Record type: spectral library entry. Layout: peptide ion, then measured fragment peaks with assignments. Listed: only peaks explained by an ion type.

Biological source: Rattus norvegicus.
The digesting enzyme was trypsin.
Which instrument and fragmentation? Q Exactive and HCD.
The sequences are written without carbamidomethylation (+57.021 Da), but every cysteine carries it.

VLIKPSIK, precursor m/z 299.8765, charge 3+
147.113|26 = y1
157.097|6 = int PS-CO
167.081|14 = int PS-H2O
185.092|20 = int PS
185.165|43 = a2
199.181|59 = int LI-CO
213.160|8 = b2
226.156|6 = int KP
227.175|7 = int LI
242.186|10 = y2-H2O
260.197|20 = y2
280.166|15 = int PSI-H2O
298.176|9 = int PSI
329.220|7 = y3-H2O
347.229|18 = y3
426.271|18 = y4-H2O
444.281|100 = y4
554.364|13 = y5-H2O
572.377|54 = y5
685.455|14 = y6
Match confidence: 99%

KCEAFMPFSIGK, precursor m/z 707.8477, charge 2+
147.112|53 = y1
186.124|33 = y2-H2O
204.135|100 = y2
272.107|22 = b2-NH3
289.134|28 = b2
314.150|28 = int PFS-H2O
317.218|30 = y3
332.161|27 = int PFS
361.116|26 = int CEA
404.250|38 = y4
508.185|23 = int CEAF
636.284|24 = b5
648.373|100 = y6
767.316|66 = b6
779.417|35 = y7
926.481|23 = y8
997.510|36 = y9
1080.483|17 = b9-H2O
1098.462|22 = b9
1126.566|38 = y10
1286.588|29 = y11
Match confidence: 99%